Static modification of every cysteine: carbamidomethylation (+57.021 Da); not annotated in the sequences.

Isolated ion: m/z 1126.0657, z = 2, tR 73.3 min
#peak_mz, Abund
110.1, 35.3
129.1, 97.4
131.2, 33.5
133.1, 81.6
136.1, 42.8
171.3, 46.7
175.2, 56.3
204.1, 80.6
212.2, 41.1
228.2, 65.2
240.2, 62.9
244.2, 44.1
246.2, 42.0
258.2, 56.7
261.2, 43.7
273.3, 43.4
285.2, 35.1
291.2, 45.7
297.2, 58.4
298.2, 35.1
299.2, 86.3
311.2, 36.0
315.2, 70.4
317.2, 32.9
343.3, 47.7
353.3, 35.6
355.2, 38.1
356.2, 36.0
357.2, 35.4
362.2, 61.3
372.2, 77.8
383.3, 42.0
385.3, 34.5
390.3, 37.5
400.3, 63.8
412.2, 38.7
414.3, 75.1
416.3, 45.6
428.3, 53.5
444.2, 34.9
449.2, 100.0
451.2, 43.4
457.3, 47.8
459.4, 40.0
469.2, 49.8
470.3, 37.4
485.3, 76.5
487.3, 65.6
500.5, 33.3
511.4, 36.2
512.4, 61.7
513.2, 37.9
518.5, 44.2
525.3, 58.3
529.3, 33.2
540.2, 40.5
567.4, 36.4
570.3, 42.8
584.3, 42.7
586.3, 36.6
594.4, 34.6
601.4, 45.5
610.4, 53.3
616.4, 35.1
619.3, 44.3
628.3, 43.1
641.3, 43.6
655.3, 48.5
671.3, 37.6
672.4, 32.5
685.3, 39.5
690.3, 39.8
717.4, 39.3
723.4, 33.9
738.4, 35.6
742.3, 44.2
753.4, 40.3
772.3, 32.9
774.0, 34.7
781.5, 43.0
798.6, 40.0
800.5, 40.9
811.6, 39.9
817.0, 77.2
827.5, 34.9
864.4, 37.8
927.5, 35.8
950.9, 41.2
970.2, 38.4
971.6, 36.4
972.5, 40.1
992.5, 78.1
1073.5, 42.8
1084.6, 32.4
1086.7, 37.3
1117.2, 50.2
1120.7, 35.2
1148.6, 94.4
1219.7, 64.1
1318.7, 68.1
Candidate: KVSISTTM(+15.99)GAGVAVDQAGLSASAN, very high, 98%
Modified residues: oxidation on M8
Molecular formula: C92H159N27O36S
Precursor mass error: +0.3 ppm
Matched intensity: 25%
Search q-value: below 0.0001
Precursor neutral mass: 2250.117 Da
Matched peaks: y(1) = 133.1, y(2) = 204.1, b(2) = 228.2, y(3) = 291.2, b(3)-H2O = 297.2, b(3) = 315.2, y(4) = 362.2, b(4) = 428.3, y(5) = 449.2, b(6) = 616.4, y(7) = 619.3, y(8) = 690.3, b(7) = 717.4, b(8) = 864.4, b(10) = 992.5, parent-H2O++ = 1117.2, b(12) = 1148.6, b(13) = 1219.7, b(14) = 1318.7

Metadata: The biological material was derived from Salmonella phage SPN3US. Conditions of this sample: material: cells; medium: M9CA medium with glucose. Peptides were generated by digestion with trypsin. Source instrument: Orbitrap Fusion Lumos. Fragment m/z values are accurate only to about 0.5.